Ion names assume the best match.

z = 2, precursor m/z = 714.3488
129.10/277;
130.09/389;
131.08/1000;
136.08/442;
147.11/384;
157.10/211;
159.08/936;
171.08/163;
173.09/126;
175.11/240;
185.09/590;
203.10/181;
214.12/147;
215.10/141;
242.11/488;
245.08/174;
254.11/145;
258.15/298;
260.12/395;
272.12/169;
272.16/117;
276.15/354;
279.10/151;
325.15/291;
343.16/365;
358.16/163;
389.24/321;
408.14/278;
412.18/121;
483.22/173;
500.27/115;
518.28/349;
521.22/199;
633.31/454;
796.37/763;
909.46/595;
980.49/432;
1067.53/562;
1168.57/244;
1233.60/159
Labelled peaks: y1-H2O = 129.10; y1-NH3 = 130.09; a2 = 131.08; immonium Y = 136.08; y1 = 147.11; b2 = 159.08; int AT = 173.09; int TT-CO = 175.11; int TT-H2O = 185.09; int TT = 203.10; b3-H2O = 242.11; int DE = 245.08; y2-H2O = 258.15; b3 = 260.12; int SAL = 272.16; y2 = 276.15; int YD = 279.10; b4-H2O = 343.16; int DEL = 358.16; y3 = 389.24; int YDE = 408.14; y4-H2O = 500.27; y4 = 518.28; int LYDE = 521.22; y5 = 633.31; y6 = 796.37; y7 = 909.46; y8 = 980.49; y9 = 1067.53; y10 = 1168.57
Peptide call: SATTSALYDELEK [0.99]
Modified residues: none
Calculated monoisotopic mass: 1426.6828 Da
Precursor mass error: +0.2 ppm
Bonds covered: 11 of 12
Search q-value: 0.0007
Species: Spodoptera frugiperda
Cleavage: one end was not made by the enzyme
Order not fixed by the main ion series: S1-A2

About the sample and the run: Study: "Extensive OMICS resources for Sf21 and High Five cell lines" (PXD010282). Organisms in this study: Spodoptera frugiperda and Trichoplusia ni. The sample: strain: Sf21; material: cells; extract: tryptic peptides, high pH reversed-phase prefractionated; method: MaxQuant Andromeda peak list, HCD FTMS. enzyme=trypsin. Fragment peaks have been charge-reduced to 1+ wherever their charge could be determined.